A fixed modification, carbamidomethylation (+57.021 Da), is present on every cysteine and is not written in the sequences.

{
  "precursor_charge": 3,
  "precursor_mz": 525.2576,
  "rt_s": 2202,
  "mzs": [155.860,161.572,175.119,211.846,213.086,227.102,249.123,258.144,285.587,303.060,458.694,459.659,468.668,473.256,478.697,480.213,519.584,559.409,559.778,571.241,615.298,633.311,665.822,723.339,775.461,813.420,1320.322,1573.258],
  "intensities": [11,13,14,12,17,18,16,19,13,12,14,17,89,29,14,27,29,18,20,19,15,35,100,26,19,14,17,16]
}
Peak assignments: 633.311 = y5, 559.778 = y9 2+, 665.822 = y11 2+ +PD, 723.339 = y12 2+ +D, 571.241 = b5, 258.144 = y2-H2O, 615.298 = y5-H2O, 227.102 = b2-NH3, 519.584 = parent-NH3 3+, 213.086 = internal-DP
Potential peptides:
- KDPDDLEKEEVEK [0.90]
Modified residues: none | Monoisotopic mass: 1572.7519 Da | Error: -0.6 ppm | Intensity explained: 45% | Bond coverage: 5 of 12 | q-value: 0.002 | From protein: Glycoside hydrolase family 57 N-terminal domain-containing protein (aq_720, O66934) | Residues: 82-94 | Protein's organism: Aquifex aeolicus | Order taken from the database: P3-D4, L6-K8, E9-K13

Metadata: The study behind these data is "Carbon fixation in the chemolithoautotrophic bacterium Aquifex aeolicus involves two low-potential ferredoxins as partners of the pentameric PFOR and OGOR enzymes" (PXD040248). The sample material stems from Aquifex aeolicus. Peptides were generated by digestion with trypsin. Setup: Q Exactive, HCD.